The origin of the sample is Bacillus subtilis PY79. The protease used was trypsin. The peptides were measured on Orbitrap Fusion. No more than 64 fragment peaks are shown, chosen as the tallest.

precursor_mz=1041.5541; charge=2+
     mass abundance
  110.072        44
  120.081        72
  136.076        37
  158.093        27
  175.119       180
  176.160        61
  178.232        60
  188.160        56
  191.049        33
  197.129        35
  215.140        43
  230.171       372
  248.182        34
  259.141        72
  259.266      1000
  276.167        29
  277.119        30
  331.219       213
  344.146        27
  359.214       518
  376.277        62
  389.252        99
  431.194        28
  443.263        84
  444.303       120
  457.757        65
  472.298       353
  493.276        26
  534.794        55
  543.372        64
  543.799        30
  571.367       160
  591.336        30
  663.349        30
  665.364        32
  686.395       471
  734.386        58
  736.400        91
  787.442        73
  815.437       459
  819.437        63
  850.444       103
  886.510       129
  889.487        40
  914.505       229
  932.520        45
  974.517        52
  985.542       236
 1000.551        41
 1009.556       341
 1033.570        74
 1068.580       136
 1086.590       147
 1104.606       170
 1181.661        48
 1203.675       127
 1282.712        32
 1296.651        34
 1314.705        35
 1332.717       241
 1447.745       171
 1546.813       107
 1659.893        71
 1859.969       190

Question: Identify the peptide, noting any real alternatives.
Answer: [TMT6plex]-ELVDEVATLM[Oxidation]AFEITR
Conf.: very strong, 99%

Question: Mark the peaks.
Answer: 175.12 [y1 +R] | 276.17 [y2 +T] | 389.25 [y3 +I] | 665.36 [y5 +FE] | 736.40 [y6 +A] | 359.21 [b1 +[TMT6plex]-E] | 472.30 [b2 +L] | 571.37 [b3 +V] | 686.40 [b4 +D] | 815.44 [b5 +E] | 914.51 [b6 +V] | 985.54 [b7 +A] | 1086.59 [b8 +T] | 158.09 [y1-NH3] | 259.14 [y2-NH3] | 819.44 [y7-CH4SO] | 932.52 [y8-CH4SO] | 1033.57 [y9-CH4SO] | 1104.61 [y10-CH4SO] | 1203.68 [y11-CH4SO] | 1332.72 [y12-CH4SO] | 1447.75 [y13-CH4SO] | 1659.89 [y15-CH4SO] | 1068.58 [b8-H2O] | 1181.66 [b9-H2O] | 1282.71 [b10-CH4SO] | 1546.81 [b12-H2O] | 331.22 [a1] | 444.30 [a2] | 543.37 [a3] | 787.44 [a5] | 886.51 [a6] | 1009.56 [p-CH4SO^2] | 197.13 [int TL-H2O] | 215.14 [int TL] | 277.12 [int FE] | 344.15 [int VDE] | 120.08 [F immonium] | 230.17 [intact tag]

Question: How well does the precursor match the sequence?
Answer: The expected m/z is 1041.5532, making the error +0.9 ppm.

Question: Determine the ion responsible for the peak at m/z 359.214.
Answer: The peak at m/z 359.214 comes from b1, that is, the first residue (E), charge 1+.

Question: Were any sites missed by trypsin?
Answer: Count: 0.

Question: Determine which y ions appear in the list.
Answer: y1, y2, y3, y5 and y6.